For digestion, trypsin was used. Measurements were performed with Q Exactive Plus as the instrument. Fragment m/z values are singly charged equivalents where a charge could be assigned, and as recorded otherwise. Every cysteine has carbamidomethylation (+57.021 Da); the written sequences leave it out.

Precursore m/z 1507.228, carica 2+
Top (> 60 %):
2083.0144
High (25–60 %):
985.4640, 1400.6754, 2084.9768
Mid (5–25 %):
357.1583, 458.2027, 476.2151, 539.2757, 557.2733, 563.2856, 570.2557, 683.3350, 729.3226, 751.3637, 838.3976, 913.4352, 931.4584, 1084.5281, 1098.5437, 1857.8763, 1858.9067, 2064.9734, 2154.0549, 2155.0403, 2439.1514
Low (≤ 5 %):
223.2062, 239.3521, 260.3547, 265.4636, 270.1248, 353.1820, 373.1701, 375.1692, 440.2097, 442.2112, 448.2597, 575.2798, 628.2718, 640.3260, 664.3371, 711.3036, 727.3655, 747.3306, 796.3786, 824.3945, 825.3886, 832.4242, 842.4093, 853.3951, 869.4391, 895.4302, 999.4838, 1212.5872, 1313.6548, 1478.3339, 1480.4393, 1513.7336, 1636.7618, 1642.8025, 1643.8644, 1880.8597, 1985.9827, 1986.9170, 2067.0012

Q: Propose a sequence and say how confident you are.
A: TSWTVGDLAPGASQEISTQVFSSTDMIGK [99%]

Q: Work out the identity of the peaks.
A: y4 (448.2597), y5 (563.2856), y6 (664.3371), y7 (751.3637), y8 (838.3976), y9 (985.4640), y10 (1084.5281), y11 (1212.5872), y12 (1313.6548), y13 (1400.6754), y14 (1513.7336), y15 (1642.8025), y17 (1857.8763), y19 (1985.9827), y20 (2083.0144), y21 (2154.0549), y24 (2439.1514), b3 (375.1692), b4 (476.2151), b5 (575.2798), b7 (747.3306), b9 (931.4584), y20-H2O (2064.9734), b3-H2O (357.1583), b4-H2O (458.2027), b5-H2O (557.2733), b7-H2O (729.3226), b8-H2O (842.4093), b9-H2O (913.4352), int(TVGD) (373.1701), int(PGASQE) (570.2557), y21 isotope (2155.0403)

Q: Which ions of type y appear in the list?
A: y4, y5, y6, y7, y8, y9, y10, y11, y12, y13, y14, y15, y17, y19, y20, y21 and y24.

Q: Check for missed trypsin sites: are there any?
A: No missed cleavages.

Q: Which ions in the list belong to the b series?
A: b3, b4, b5, b7 and b9.